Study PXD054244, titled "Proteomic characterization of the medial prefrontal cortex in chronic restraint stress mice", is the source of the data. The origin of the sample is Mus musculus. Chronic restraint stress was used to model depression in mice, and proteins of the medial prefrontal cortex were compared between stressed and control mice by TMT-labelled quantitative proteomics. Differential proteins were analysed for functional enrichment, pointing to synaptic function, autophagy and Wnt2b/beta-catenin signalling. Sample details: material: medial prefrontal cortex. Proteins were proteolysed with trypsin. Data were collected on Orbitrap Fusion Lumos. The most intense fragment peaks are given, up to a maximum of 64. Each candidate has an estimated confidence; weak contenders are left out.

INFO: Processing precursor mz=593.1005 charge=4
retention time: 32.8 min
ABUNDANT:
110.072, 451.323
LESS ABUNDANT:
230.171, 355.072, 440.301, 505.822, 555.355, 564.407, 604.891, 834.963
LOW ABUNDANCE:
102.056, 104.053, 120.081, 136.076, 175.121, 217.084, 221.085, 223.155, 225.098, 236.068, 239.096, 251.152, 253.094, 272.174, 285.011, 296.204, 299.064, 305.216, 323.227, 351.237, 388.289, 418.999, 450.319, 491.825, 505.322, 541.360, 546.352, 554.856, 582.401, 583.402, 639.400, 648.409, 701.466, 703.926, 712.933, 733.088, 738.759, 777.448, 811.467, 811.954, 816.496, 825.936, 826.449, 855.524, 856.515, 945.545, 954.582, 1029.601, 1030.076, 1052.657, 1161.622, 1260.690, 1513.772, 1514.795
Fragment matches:
imm. H: 110.072
y1: 451.323
y2: 564.407
b5(2+): 555.355
b4(2+): 505.822
b10(2+): 834.963
b6(2+): 604.891
b3(2+): 440.301
y3: 701.466
whole tag: 305.216
y3(2+): 351.237
b7(2+): 648.409
b8(2+): 712.933
imm. E: 102.056
internal-DH: 253.094
b7-18(2+): 639.400
internal-HL-28: 223.155
y7: 1161.622
b9(2+): 777.448
internal-SE: 217.084
b8-18(2+): 703.926
internal-DH-28: 225.098
imm. M: 104.053
y4: 816.496
internal-HL: 251.152
y8: 1260.690
b10-17(2+): 826.449
b5-18(2+): 546.352
y5: 945.545
Proposed peptide: [TMTpro]-K[TMTpro]AAMVVSEEDHLK[TMTpro] [firm, 99%]
Modified residues: a TMTpro tag on the N-terminus, a TMTpro tag on K1 and a TMTpro tag on K13
Precursor mass error: +5.2 ppm
Matched intensity: 69%
Bond coverage: 10 of 12
Protein match: Ryanodine receptor 2 (Ryr2, E9Q401)
Residues: 3328-3340
Protein's organism: Mus musculus
Residues the ladder does not order: K1-A3